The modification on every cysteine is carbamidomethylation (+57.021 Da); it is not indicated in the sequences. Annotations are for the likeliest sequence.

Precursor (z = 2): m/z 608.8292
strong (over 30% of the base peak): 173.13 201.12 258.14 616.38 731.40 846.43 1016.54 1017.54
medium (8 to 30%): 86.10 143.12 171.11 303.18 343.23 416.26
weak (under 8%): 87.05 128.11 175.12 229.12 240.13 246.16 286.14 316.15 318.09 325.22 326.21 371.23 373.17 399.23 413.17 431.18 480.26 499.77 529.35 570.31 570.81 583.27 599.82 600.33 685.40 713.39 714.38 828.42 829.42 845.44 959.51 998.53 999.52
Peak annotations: 175.12: y1; 246.16: y2; 303.18: y3; 416.26: y4; 529.35: y5; 616.38: y6; 731.40: y7; 846.43: y8; 959.51: y9; 480.26: y9^2; 1016.54: y10; 201.12: b2; 258.14: b3; 371.23: b4; 399.23: y4-17; 713.39: y7-18; 714.38: y7-17; 828.42: y8-18; 998.53: y10-18; 499.77: y10-18^2; 240.13: b3-18; 583.27: b6-18; 173.13: a2; 343.23: a4; 599.82: p-18^2; 143.12: LG-28 internal; 171.11: LG internal; 229.12: ID internal; 286.14: GID internal; 316.15: N[Deamidated]SL internal; 318.09: DN[Deamidated]S internal; 431.18: IDN[Deamidated]S internal; 86.10: immonium L/I; 600.33: p-18^2 13C; 1017.54: y10 13C
Candidate sequences:
1) SLGIDN[Deamidated]SLLGAR - firm, 99%
PTMs: deamidation on N6
Chemical formula: C51H89N15O19
Intensity explained: 96%
Measured neutral mass: 1215.644 Da

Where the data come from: The biological source of the sample is Prevotella intermedia ATCC 25611 = DSM 20706. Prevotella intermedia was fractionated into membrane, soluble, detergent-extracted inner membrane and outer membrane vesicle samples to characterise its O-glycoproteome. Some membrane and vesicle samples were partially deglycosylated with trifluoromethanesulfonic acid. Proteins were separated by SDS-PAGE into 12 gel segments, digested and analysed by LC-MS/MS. Sample details: strain: ATCC 25611. Enzyme: trypsin. Acquired on Orbitrap Fusion Lumos.